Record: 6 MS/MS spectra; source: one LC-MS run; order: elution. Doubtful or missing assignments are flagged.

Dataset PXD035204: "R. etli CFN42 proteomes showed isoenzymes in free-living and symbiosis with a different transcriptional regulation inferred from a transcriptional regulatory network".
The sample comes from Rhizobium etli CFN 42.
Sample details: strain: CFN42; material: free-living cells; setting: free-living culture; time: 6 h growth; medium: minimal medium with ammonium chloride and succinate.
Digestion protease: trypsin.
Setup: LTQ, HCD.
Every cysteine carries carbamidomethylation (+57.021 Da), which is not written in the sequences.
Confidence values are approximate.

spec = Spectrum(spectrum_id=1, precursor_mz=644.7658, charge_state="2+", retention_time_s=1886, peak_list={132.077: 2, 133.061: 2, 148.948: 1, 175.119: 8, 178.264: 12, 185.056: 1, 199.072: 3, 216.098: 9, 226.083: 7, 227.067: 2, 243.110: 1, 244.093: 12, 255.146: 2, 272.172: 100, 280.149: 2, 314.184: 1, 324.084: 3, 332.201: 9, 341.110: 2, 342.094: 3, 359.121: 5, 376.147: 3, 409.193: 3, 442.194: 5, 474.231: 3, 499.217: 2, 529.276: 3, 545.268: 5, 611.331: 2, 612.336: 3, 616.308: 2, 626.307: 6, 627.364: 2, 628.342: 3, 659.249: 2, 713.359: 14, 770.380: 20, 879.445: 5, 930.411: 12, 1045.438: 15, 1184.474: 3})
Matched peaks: y2 272.17 | y8 770.38 | y10 1045.44 | y7 713.36 | b2 244.09 | y9 930.41 | a2 216.10 | y1 175.12 | b2-H2O 226.08 | b3 359.12 | y5 545.27 | int(PAASD) 442.19 | y4 474.23 | b3-NH3 342.09 | y6 616.31 | b3-H2O 341.11 | y2-NH3 255.15 | b2-NH3 227.07
Leading candidate: N[Deamidated]QDCGPAASDPR
Conf.: 55%
Competing matches: NQ[Deamidated]DCGPAASDPR (prob. 45%)
Source protein: Nodulation protein (RHE_PD00274, Q8KLF7)
Measured neutral mass: 1287.517 Da

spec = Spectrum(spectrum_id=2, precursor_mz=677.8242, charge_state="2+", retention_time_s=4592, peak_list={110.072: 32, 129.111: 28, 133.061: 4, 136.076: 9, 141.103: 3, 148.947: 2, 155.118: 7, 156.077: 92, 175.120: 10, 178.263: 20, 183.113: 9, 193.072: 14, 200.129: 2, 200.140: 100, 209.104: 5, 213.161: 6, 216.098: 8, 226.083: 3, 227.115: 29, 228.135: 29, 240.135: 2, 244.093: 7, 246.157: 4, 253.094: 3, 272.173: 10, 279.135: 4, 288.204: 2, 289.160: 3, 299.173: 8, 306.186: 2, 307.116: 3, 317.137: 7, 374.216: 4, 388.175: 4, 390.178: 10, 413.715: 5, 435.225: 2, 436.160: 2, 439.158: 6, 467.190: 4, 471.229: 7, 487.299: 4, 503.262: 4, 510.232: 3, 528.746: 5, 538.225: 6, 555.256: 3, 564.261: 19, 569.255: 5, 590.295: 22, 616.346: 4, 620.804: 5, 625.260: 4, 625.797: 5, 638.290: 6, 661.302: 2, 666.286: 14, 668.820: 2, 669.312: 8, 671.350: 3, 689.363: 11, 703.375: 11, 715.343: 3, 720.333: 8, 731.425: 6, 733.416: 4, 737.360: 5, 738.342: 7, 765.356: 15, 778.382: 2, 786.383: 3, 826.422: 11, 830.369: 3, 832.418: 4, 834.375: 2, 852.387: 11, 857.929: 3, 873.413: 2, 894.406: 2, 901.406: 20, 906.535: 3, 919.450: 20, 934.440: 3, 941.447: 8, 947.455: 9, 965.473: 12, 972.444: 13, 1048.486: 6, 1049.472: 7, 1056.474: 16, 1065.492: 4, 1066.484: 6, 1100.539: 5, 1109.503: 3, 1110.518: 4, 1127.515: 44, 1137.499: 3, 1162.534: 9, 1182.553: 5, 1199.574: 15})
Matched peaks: a2 200.14 | y1 156.08 | y10 1127.52 | imm H 110.07 | y2 227.12 | b2 228.14 | y5 590.30 | y10^2+ 564.26 | y9 1056.47 | b11 1199.57 | b7 765.36 | b6 666.29 | b9 965.47 | y6 689.36 | y7 826.42 | b8 852.39 | y3 390.18 | b9-H2O 947.46 | imm Y 136.08 | parent-NH3^2+ 669.31 | b3 299.17 | y8 941.45 | y8^2+ 471.23 | int(ADDH) 439.16 | a6 638.29 | y9^2+ 528.75 | y7^2+ 413.72 | b11-NH3 1182.55 | a7 737.36 | y11^2+ 620.80 | y2-H2O 209.10 | b10-H2O 1110.52 | y4 503.26 | int(DDHV) 467.19 | y10-H2O^2+ 555.26 | y6-H2O 671.35 | int(DH) 253.09 | y10-H2O 1109.50 | parent-H2O^2+ 668.82 | int(SLYA) 435.23 | b8-H2O 834.38
Leading candidate: NIADDHVSLYAH
Conf.: 99%
Share of listed intensity explained: 63%
Source protein: Transport secretion system IV, VirB4 protein (virB4a, Q2K2D4)
Measured neutral mass: 1353.634 Da

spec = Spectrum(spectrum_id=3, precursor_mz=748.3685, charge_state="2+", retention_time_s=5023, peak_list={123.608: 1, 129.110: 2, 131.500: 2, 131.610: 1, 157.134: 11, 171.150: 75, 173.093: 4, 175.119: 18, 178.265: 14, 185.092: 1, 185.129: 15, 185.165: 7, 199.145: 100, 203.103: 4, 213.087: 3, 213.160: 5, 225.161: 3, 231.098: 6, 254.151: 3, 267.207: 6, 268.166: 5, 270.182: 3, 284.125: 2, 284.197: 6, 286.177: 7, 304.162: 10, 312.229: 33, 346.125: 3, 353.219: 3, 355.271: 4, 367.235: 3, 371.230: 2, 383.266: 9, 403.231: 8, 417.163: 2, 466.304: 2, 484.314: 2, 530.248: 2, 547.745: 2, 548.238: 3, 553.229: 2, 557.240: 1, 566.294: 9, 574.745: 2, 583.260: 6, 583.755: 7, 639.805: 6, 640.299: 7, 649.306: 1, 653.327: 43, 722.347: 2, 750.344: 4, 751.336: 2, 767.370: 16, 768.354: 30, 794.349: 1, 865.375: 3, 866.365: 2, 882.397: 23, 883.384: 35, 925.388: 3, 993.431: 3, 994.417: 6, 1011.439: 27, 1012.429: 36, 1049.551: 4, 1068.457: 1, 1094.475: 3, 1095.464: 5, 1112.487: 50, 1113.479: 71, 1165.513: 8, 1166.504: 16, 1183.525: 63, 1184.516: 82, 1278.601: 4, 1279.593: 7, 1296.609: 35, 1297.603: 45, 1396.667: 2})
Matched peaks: b2 199.15 | y10 1184.52 | a2 171.15 | y9 1113.48 | y11 1297.60 | y5 653.33 | y8 1012.43 | y7 883.38 | b3 312.23 | y6 768.35 | y1 175.12 | y10-H2O 1166.50 | int(IA) 185.13 | int(IA-CO) 157.13 | y2 304.16 | y4 566.29 | b4 383.27 | y3 403.23 | y11-H2O 1279.59 | int(IAT) 286.18 | y11-H2O^2+ 640.30 | int(VI-CO) 185.17 | y10-H2O^2+ 583.76 | int(VIA) 284.20 | y8-H2O 994.42 | int(TE) 231.10 | y9-H2O 1095.46 | int(IAT-H2O) 268.17 | int(VI) 213.16 | int(TE-CO) 203.10 | int(AT) 173.09 | y6-H2O 750.34 | a4 355.27 | int(TE-H2O) 213.09 | y9-H2O^2+ 548.24 | int(TED) 346.13 | y7-H2O 865.38 | b5-H2O 466.30 | b5 484.31 | y12 1396.67 | int(ATED) 417.16 | y11^2+ 649.31 | y9^2+ 557.24
Leading candidate: VVIATEDN[Deamidated]SYVER
Conf.: 90%
Competing matches: VVIATEDNSYVER selected as M+1 (prob. 5%)
Share of listed intensity explained: 70%
Source protein: Elongation factor P (efp, Q2K302)
Measured neutral mass: 1494.722 Da

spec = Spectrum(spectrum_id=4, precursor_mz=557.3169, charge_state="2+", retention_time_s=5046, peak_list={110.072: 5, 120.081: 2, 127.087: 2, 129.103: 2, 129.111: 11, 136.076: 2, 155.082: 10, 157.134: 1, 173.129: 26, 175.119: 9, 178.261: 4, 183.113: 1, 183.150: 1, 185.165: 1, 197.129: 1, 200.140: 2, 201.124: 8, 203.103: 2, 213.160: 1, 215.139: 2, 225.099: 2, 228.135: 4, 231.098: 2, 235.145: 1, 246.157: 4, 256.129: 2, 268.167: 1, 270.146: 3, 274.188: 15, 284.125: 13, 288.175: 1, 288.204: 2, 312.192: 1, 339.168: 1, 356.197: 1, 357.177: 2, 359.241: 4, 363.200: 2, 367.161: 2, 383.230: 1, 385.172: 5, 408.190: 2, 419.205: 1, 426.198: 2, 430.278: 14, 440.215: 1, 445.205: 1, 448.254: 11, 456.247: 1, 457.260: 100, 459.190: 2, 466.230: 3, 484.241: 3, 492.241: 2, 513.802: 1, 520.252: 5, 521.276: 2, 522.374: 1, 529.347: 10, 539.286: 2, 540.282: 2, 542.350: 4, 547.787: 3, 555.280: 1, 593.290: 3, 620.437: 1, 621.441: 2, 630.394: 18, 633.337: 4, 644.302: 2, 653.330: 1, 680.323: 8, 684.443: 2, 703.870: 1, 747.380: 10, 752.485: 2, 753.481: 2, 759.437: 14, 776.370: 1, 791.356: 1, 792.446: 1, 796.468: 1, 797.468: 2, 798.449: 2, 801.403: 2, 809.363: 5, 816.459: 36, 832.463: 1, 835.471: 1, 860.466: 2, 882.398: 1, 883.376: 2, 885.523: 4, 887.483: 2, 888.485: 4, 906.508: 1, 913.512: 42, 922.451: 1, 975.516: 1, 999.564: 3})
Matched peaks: y9^2+ 457.26 | y9 913.51 | y8 816.46 | a2 173.13 | y6 630.39 | y7 759.44 | y4 430.28 | int(PGE) 284.13 | y9-H2O^2+ 448.25 | y5 529.35 | int(PG) 155.08 | y1 175.12 | b2 201.12 | int(PGET) 385.17 | y2 246.16 | y3 359.24 | b5-H2O 466.23 | b5 484.24 | int(ET-CO) 203.10 | int(PG-CO) 127.09 | y8-H2O 798.45 | int(ET) 231.10 | a5 456.25 | int(PGETVA) 555.28 | b2-H2O 183.11 | int(LPG) 268.17 | y10^2+ 513.80
Leading candidate: SLPGETVAIAR
Conf.: 99%
Share of listed intensity explained: 65%
Source protein: Probable RNA-methyltransferase protein (RHE_CH00910, Q2KBR5)
Measured neutral mass: 1112.619 Da

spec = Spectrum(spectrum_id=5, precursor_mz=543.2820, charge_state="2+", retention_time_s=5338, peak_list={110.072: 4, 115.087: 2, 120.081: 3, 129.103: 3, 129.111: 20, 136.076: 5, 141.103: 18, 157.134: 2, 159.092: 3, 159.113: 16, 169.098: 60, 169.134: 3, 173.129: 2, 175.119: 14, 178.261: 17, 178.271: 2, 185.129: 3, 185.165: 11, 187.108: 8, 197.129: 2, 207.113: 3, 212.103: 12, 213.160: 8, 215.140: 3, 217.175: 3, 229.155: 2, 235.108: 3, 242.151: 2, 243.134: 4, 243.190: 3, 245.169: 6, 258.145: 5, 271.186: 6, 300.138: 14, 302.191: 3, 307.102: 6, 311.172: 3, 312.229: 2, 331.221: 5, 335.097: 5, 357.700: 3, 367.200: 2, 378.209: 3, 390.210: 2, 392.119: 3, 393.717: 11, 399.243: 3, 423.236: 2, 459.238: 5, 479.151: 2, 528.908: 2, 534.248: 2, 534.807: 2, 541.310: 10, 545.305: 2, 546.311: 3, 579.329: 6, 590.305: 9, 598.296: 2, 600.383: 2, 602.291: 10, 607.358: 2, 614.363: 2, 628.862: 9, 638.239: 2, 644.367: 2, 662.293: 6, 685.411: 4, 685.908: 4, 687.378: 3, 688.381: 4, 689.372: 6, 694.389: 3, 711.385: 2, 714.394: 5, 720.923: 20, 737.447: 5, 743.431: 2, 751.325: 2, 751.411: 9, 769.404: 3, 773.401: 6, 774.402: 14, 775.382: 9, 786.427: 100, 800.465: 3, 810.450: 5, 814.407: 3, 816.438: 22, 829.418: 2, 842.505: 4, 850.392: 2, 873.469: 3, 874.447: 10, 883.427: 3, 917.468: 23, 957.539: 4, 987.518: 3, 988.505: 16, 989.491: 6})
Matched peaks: y6 786.43 | b2 169.10 | y7 917.47 | a2 141.10 | y8 988.51 | b3 300.14 | y1 175.12 | y6^2+ 393.72 | y4 590.31 | y5 689.37 | y7^2+ 459.24 | imm W 159.09 | y6-NH3 769.40
Leading candidate: PAMPVTQWR
Conf.: 99%
Share of listed intensity explained: 40%
Source protein: Precorrin-6Y C5,15-methyltransferase (Decarboxylating) protein (cobL, Q2JZY7)
Measured neutral mass: 1084.549 Da

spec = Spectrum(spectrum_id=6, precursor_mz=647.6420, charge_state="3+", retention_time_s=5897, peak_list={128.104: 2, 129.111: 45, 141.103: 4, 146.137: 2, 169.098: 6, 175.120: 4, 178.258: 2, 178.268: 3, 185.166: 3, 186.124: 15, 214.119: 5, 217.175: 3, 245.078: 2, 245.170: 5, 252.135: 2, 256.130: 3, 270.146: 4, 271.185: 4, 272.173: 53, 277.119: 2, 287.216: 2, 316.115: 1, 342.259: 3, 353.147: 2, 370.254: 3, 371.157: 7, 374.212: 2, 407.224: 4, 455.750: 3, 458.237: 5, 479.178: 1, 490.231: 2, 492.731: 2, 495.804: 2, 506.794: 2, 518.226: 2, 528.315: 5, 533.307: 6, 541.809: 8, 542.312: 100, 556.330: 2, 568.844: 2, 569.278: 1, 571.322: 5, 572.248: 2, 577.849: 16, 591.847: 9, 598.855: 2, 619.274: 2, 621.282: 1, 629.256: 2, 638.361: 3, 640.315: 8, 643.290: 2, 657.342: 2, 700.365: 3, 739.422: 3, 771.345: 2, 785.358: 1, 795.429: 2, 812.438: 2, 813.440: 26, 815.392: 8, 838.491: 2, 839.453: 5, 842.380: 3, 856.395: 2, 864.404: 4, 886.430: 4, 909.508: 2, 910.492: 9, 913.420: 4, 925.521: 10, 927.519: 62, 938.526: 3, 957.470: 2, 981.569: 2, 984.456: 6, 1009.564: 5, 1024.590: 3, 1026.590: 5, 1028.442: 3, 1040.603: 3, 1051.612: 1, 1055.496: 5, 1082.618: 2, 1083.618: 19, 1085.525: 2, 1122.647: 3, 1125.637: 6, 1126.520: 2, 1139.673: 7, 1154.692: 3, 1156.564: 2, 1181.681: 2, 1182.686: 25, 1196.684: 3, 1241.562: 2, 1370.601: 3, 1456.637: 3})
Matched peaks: y2 272.17 | a2 186.12 | y7 815.39 | b10 984.46 | b11 1055.50 | y4 458.24 | y5 571.32 | b2 214.12 | y1 175.12 | y17^2+ 864.40 | b9 913.42 | y8 886.43 | y6 700.37 | b14 1370.60 | y9 957.47 | b8 856.40 | b13 1241.56 | y12 1156.56 | y11 1085.53 | b10^2+ 492.73 | int(ADE) 316.12 | b7 785.36 | b13^2+ 621.28
Leading candidate: NVTADHFAGAAADEIADPR
Conf.: 99%
Share of listed intensity explained: 21%
Source protein: Sulfite reductase (NADPH) protein (cysI, Q2K8U0)
Measured neutral mass: 1939.904 Da